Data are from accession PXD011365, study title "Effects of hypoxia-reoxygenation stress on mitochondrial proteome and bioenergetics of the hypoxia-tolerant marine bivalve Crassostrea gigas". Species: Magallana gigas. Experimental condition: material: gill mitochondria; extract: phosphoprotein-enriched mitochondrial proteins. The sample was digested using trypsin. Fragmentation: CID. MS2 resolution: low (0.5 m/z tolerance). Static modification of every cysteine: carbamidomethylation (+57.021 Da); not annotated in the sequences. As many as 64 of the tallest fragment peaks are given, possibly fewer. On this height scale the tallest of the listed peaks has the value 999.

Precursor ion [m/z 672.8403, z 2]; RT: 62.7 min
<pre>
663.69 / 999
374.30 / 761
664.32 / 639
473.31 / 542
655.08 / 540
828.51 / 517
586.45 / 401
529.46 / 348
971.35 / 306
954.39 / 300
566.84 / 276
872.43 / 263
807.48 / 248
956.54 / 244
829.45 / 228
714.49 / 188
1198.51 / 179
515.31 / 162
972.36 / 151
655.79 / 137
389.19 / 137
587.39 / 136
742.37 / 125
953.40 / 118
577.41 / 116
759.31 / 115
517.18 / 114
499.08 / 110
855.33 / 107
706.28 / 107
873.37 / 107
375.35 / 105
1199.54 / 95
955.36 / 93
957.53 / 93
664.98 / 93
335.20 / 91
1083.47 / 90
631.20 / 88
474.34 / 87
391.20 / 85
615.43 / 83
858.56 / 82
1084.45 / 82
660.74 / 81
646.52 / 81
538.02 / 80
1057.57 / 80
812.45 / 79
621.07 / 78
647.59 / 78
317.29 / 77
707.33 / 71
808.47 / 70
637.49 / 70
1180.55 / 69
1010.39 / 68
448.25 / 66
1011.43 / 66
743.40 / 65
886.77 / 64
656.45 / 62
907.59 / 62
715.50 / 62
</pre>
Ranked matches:
  DGDTQNQIVGGLK, secure, 99%
PTMs: none
Formula: C55H93N17O22
Precursor mass error: -1.5 ppm
Explained intensity: 62%
Neutral mass: 1343.666 Da
Order not fixed by the main ion series: G2-D3, G11-L12
Peak identities: 317.29 y3 | 374.30 y4 | 375.35 y4 isotope | 389.19 b4 | 473.31 y5 | 474.34 y5 isotope | 517.18 b5 | 529.46 y10++ | 586.45 y6 | 587.39 y6 isotope | 615.43 y12++ | 631.20 b6 | 663.69 precursor-H2O++ | 714.49 y7 | 715.50 y7 isotope | 742.37 b7-NH3 | 743.40 b7-NH3 isotope | 759.31 b7 | 828.51 y8 | 829.45 y8 isotope | 855.33 b8-NH3 | 872.43 b8 | 873.37 b8 isotope | 953.40 b9-H2O | 956.54 y9 | 957.53 y9 isotope | 971.35 b9 | 972.36 b9 isotope | 1010.39 b10-H2O | 1180.55 b12-H2O | 1198.51 b12 | 1199.54 b12 isotope